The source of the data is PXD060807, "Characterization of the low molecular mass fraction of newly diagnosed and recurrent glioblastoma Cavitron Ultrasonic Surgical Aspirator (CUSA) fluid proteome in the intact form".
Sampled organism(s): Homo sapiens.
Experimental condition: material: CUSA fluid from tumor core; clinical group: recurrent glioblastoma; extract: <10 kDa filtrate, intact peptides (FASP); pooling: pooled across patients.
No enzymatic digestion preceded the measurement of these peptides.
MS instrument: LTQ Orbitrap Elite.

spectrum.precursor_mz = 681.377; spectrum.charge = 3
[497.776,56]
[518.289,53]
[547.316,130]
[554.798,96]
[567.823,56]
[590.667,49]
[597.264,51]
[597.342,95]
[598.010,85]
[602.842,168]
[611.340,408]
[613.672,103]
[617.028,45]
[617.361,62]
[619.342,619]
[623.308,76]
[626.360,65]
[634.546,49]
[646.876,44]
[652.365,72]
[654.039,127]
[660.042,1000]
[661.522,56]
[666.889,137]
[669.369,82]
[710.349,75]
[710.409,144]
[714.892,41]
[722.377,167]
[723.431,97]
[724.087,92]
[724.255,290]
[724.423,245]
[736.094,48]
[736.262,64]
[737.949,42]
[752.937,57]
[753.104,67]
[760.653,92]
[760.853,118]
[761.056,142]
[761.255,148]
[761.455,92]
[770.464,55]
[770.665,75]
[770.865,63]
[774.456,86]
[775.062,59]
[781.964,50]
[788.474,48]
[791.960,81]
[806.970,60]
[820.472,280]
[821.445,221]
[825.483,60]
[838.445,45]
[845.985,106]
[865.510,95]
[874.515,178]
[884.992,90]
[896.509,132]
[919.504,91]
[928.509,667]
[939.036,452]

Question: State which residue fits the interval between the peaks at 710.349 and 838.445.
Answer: The step is 128.096; lysine (K) has residue mass 128.095 and matches it.

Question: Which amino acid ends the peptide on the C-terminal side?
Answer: Methionine (M).

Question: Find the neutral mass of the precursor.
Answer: 2041.109 Da, calculated as (m/z − 1.00728) × 3.

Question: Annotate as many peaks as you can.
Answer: y5 623.308; y6 +V 722.377; y7 +V 821.445; y10++ +RNI 602.842; y11++ +K 666.889; y12++ +L 723.431; y13++ +H 791.960; y14++ +G 820.472; y15++ +E 884.992; y16++ +S 928.509; y16+++ 619.342; b6 597.264; b7 +L 710.349; b8 +K 838.445; b9++ +R 497.776; b10++ +N 554.798; b11++ +I 611.340; b13++ +VV 710.409; b14++ +K 774.456; b16++ +TV 874.515; b17++ +E 939.036; y14-CH4SO++ 788.474; y16-CH4SO++ 896.509; y16-H2O++ 919.504; b12-NH3++ 652.365; b16-H2O++ 865.510; precursor-CH4SO+++ 660.042

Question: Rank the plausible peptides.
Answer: SVSEGHLKRNIVVKTVEM[+15.9949] - 99%